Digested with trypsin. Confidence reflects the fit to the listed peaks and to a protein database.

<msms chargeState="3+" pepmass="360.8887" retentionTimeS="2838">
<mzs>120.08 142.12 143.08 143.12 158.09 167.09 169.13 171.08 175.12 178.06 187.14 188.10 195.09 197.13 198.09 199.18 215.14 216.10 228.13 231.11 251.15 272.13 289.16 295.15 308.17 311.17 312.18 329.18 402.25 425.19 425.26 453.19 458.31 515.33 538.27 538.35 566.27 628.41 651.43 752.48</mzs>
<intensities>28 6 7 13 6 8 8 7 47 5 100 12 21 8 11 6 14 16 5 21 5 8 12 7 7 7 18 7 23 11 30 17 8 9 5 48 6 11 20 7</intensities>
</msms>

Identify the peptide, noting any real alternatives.
TLNTILLHR [99%]

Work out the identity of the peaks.
158.09: y1-NH3; 175.12: y1; 187.14: a2; 188.10: int(NT-CO); 197.13: b2-H2O; 198.09: int(NT-H2O); 215.14: b2; 216.10: int(NT); 228.13: int(LN); 251.15: int(LH); 295.15: y2-NH3; 311.17: b3-H2O; 312.18: y2; 329.18: b3; 425.26: y3; 538.35: y4; 651.43: y5; 752.48: y6

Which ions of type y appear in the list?
y1, y2, y3, y4, y5 and y6.

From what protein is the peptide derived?
Dynamin GTPase (PTSG_03662, F2U685, Salpingoeca rosetta), residues 151 to 159.

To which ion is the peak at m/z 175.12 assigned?
The peak at m/z 175.12 is y1: the last residue (R), charge 1+.